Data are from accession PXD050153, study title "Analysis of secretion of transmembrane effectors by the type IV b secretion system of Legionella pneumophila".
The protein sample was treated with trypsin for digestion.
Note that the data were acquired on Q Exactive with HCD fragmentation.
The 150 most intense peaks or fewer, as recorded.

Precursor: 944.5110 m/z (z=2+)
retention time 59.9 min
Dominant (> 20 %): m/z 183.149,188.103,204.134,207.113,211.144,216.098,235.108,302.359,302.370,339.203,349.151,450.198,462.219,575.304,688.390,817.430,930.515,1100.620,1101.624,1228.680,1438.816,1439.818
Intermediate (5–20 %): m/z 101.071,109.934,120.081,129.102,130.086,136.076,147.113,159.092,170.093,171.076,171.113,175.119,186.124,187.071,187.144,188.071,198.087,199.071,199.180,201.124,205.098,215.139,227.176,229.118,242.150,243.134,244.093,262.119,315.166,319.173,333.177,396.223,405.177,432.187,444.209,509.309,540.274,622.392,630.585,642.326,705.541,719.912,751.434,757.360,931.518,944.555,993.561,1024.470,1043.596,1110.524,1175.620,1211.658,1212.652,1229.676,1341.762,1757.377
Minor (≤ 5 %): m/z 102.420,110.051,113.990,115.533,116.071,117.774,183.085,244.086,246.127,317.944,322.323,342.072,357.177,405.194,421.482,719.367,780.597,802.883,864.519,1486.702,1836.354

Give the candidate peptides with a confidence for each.
* SFNTPLQGIIELIEEGK (0.99)

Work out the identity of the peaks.
101.071 Imm-Q
120.081 Imm-F
129.102 y1-H2O
130.086 y1-NH3
147.113 y1
171.113 int(GI)
183.149 int(PL-CO)
186.124 y2-H2O
187.071 int(EG)
188.103 int(NT-CO)
198.087 int(NT-H2O)
199.180 int(II-CO)
204.134 y2
207.113 a2
211.144 int(PL)
215.139 int(IE-CO)
216.098 int(NT)
227.176 int(II)
235.108 b2
242.150 int(LQ)
243.134 int(IE)
262.119 int(FN)
315.166 y3-H2O
333.177 y3
339.203 int(PLQ)
349.151 b3
396.223 int(PLQG)
432.187 b4-H2O
444.209 y4-H2O
450.198 b4
462.219 y4
509.309 int(PLQGI)
575.304 y5
622.392 int(PLQGII)
642.326 b6-H2O
688.390 y6
719.912 y13++
817.430 y7
930.515 y8
931.518 y8 isotope
1043.596 y9
1100.620 y10
1101.624 y10 isotope
1211.658 y11-NH3
1228.680 y11
1229.676 y11 isotope
1341.762 y12
1438.816 y13
1439.818 y13 isotope

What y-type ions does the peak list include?
y1, y2, y3, y4, y5, y6, y7, y8, y9, y10, y11, y12 and y13.